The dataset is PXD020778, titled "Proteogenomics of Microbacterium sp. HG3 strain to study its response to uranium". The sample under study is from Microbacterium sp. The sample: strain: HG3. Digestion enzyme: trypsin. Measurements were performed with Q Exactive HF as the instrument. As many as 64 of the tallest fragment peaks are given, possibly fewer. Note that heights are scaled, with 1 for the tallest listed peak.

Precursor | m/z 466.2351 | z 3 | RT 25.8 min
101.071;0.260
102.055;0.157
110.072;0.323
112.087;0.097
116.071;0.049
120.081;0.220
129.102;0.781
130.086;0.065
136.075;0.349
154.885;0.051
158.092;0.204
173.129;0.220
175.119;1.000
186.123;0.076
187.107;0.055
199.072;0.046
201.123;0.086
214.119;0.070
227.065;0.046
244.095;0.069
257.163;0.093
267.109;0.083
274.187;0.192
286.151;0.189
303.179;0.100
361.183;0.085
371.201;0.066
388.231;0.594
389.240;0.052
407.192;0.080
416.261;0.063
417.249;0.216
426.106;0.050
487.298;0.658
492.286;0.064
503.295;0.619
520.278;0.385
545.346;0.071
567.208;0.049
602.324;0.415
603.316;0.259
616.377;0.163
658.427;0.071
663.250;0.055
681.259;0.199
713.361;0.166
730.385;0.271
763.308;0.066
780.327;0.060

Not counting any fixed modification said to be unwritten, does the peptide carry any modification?
Yes, record oxidation on M5.

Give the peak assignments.
101.07  Q immonium
112.09  R-NH3 immonium
136.08  Y immonium
158.09  y1-NH3
175.12  y1
186.12  int. VN-CO
214.12  int. VN
244.10  int. QD
257.16  y2-NH3
274.19  y2
371.20  y3-NH3
388.23  y3
407.19  b3
487.30  y4
520.28  b4
602.32  y5
603.32  b5-CH4SO
713.36  y6-NH3
730.39  y6

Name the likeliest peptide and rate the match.
KYDLM(ox)QDVNVR (confidence 99%)
Further peaks fit a co-eluting peptide: EHNDANVISIGAR, 3+, precursor 465.90. Ions: b2 267.11, y3 303.18, y4 416.26, y5 503.30, y6 616.38, b6 681.26, b7 780.33